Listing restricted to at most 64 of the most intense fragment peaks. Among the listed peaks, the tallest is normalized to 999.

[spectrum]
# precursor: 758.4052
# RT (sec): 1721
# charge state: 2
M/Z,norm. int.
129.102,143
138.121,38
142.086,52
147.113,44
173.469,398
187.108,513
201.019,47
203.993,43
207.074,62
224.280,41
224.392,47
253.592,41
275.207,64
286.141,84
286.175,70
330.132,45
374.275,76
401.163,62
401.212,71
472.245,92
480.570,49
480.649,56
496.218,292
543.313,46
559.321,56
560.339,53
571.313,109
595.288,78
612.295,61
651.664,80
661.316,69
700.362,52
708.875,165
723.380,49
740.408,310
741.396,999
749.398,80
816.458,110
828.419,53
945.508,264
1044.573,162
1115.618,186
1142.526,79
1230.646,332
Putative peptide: VK(+58.01)DAVEQQGEVKK (confidence 0.75)
Identified fragments:
1230.646 y_11
945.508 y_8
1115.618 y_10
708.875 y_12++
1044.573 y_9
129.102 y_1-H2O
816.458 y_7
571.313 b_5
472.245 b_4
286.141 int. DAV
749.398 parent-H2O++
1142.526 b_10
374.275 y_3
401.212 b_3
286.175 b_2
275.207 y_2
612.295 b_11-H2O++
560.339 y_5
828.419 b_7
700.362 b_6
543.313 y_5-NH3
147.113 y_1

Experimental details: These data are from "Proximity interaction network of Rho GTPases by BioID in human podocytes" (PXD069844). The sample was taken from Homo sapiens. Sample details: material: immortalized podocytes, streptavidin pulldown; treatment: BioID bait Rac1; genotype: nucleotide-free mutant. Proteolysis: trypsin. MS/MS acquired on Orbitrap Fusion.